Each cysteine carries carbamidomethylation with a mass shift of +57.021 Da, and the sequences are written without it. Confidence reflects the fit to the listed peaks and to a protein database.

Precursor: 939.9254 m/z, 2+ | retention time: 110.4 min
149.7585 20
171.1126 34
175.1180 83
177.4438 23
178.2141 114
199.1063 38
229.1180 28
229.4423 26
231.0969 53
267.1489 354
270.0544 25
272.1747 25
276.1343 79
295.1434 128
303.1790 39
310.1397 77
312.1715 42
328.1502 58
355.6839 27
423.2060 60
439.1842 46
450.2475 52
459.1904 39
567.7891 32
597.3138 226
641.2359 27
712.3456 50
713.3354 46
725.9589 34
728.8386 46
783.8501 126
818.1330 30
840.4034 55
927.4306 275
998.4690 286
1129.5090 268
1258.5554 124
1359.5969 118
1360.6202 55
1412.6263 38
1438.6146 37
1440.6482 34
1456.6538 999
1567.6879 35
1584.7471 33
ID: FFQPTEMASQDFFQR
Chance of being right: 0.99
Calculated monoisotopic mass: 1877.8407 Da
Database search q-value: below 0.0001
Organism: Homo sapiens
Observed mass: 1877.836 Da
Order not fixed by the main ion series: none
Annotation: 175.1180 y1+; 303.1790 y2+; 450.2475 y3+; 597.3138 y4+; 712.3456 y5+; 840.4034 y6+; 927.4306 y7+; 998.4690 y8+; 1129.5090 y9+; 1258.5554 y10+; 1359.5969 y11+; 1456.6538 y12+; 728.8386 y12++; 295.1434 b2+; 423.2060 b3+; 1567.6879 y13-NH3+; 783.8501 y13-H2O++; 267.1489 a2+; 171.1126 PT-CO internal; 199.1063 PT internal; 231.0969 TE internal; 276.1343 FQ internal; 310.1397 PTE-H2O internal; 328.1502 PTE internal; 459.1904 PTEM internal

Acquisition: Sample species: Homo sapiens. Recorded for this sample: material: retinal pigment epithelium, organelle-enriched fraction; clinical group: early AMD (Minnesota Grading System stage 2). Digestion protease: trypsin. The experiment used Orbitrap Fusion Lumos as its mass spectrometer.